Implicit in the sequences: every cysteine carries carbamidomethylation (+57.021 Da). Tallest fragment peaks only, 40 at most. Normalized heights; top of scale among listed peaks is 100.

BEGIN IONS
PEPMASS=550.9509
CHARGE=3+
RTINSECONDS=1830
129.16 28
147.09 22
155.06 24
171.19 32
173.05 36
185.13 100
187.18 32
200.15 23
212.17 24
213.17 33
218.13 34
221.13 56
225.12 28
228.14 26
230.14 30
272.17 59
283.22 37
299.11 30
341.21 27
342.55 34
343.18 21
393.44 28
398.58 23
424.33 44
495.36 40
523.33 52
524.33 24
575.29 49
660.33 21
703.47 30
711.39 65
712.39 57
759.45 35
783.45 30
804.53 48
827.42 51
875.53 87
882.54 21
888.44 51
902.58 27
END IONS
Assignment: RPVAVMGLDSDTHPR - 90%
Elemental formula: C69H115N23O22S
Matched intensity: 25%
Cleavages seen: 6 of 14
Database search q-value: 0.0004
Protein: DNA 3'-5' helicase (MSMEI_5776, I7GFW3)
Protein positions: 583-597
Peak labels: {"272.17": "y2 +PR", "712.39": "y6", "827.42": "y7 +D", "424.33": "b4", "523.33": "b5 +V", "711.39": "b7 +MG", "129.16": "a1", "524.33": "b5 isotope"}

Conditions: Sample: Mycolicibacterium smegmatis. The sample: material: whole cells; medium: Middlebrook 7H9; time: mid-exponential phase (OD600 0.8); genotype: wild type. Digestion of the proteins employed trypsin. Mass spectrometer: Orbitrap Fusion. Fragment masses are of low resolution, good to about 0.5 m/z.